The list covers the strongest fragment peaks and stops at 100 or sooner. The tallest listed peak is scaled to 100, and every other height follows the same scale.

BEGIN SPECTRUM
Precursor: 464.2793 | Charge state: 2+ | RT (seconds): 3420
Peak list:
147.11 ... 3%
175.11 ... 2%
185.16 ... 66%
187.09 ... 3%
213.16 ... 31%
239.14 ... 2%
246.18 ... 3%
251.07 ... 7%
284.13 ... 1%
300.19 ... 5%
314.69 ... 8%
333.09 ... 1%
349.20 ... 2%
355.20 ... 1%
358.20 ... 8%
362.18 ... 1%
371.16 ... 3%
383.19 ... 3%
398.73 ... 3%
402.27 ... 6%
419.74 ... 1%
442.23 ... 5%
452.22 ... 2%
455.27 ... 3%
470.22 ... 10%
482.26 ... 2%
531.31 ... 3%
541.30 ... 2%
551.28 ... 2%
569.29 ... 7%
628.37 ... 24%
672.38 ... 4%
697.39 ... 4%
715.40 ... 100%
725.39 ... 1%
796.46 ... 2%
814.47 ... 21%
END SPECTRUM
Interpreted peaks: 147.11 y1; 185.16 a2; 213.16 b2; 246.18 y2; 300.19 b3; 314.69 y6++; 349.20 y7-H2O++; 358.20 y7++; 371.16 int(SPEG); 383.19 int(PEGV); 398.73 y8-H2O++; 402.27 y4; 455.27 prec-H2O++; 482.26 int(PEGVV); 531.31 y5; 628.37 y6; 697.39 y7-H2O; 715.40 y7; 796.46 y8-H2O; 814.47 y8
First choice: IVSPEGVVK, 0.99
Molecular formula: C42H74N10O13; Monoisotopic mass: 926.5437 Da; Precursor mass error: +0.4 ppm; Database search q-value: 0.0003; Source protein: Apyrase-4 (apy-4, G4WZY0); Position in protein: 182-190

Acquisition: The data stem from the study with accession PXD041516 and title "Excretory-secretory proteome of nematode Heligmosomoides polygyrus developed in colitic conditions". Source species: Heligmosomoides polygyrus bakeri. L4 larvae collected 6 days post infection, cultured in vitro by sex; excretory-secretory proteins trypsin digested; LC-MS/MS on LTQ Orbitrap Elite (HCD); Mascot search against NCBInr Nematoda. Conditions of this sample: material: excretory-secretory products; time: L4 stage (6 days post infection). Proteins were digested with trypsin. Instrument = LTQ Orbitrap Elite.